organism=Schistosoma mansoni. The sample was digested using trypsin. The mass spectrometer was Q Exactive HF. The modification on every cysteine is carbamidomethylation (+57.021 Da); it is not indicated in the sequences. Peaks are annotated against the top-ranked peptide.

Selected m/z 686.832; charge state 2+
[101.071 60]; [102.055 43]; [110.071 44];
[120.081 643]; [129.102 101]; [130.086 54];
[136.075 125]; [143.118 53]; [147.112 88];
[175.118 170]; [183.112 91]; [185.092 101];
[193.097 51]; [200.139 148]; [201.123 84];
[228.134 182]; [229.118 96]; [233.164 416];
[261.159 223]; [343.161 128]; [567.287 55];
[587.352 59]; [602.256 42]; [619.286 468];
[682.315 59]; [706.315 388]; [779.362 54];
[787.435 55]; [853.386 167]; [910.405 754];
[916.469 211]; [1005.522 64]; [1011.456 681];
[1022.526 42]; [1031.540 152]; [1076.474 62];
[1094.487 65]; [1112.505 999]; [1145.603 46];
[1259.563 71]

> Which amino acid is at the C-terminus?
Arginine [R].

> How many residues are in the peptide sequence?
The peptide is 12 residues long.

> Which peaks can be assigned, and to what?
y1 +R at 175.118, y5 at 619.286, y6 +S at 706.315, y7 +F at 853.386, y8 +G at 910.405, y9 +T at 1011.456, y10 +T at 1112.505, y11 +F at 1259.563, b2 +IF at 261.159, y5-NH3 at 602.256, y10-H2O at 1094.487, a2 at 233.164, int SP at 185.092, Imm-E at 102.055, Imm-F at 120.081

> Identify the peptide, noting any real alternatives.
IFTTGFSPMSER
Conf.: 99%

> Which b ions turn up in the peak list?
b2.

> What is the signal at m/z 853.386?
m/z 853.386 is due to y7, that is, the last 7 residues (FSPMSER), charge 1+.

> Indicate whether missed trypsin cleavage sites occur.
No missed sites.

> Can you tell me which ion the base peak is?
Ion: y10. m/z: 1112.505. Corresponds to the last 10 residues (TTGFSPMSER), charge 1+.